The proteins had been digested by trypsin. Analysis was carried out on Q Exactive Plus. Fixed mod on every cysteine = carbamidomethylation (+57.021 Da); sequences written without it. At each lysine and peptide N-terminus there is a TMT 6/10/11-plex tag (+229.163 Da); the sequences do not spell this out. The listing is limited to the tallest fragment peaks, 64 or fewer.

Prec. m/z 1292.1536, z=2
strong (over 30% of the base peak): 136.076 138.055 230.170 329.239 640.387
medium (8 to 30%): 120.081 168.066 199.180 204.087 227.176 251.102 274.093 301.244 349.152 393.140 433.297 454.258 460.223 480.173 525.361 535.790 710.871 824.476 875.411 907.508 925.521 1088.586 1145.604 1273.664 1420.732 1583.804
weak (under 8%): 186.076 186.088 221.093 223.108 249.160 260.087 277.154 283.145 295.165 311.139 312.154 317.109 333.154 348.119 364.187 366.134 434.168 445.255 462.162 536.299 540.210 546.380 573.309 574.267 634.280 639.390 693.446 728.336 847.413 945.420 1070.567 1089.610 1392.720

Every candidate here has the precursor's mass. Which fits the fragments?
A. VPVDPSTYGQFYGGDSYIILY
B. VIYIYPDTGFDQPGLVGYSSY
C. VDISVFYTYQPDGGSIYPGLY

Choice A, VPVDPSTYGQFYGGDSYIILY. The counts of b and y ions that match are 11 for A, 1 for B and 2 for C.

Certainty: 0.90
Annotated peaks: b4 at 640.39; b1 at 329.24; imm Y at 136.08; cleaved tag at 230.17; b10 at 1273.66; a1 at 301.24; b3 at 525.36; imm F at 120.08; internal II-CO at 199.18; b7 at 925.52; b11 at 1420.73; b8 at 1088.59; internal II at 227.18; b7-H2O at 907.51; internal YGQ at 349.15; b12 at 1583.80; internal SY at 251.10; b9 at 1145.60; b6 at 824.48; internal YGGD at 393.14; y2 at 295.17; internal YG at 221.09; internal FY-CO at 283.15; internal SYI at 364.19; internal SY-CO at 223.11; internal GGDS at 317.11; b8-H2O at 1070.57; internal GQF at 333.15; internal PVD at 312.15; internal FY at 311.14; internal PSTYGQ at 634.28; y2-H2O at 277.15; internal GQ at 186.09; internal GDS at 260.09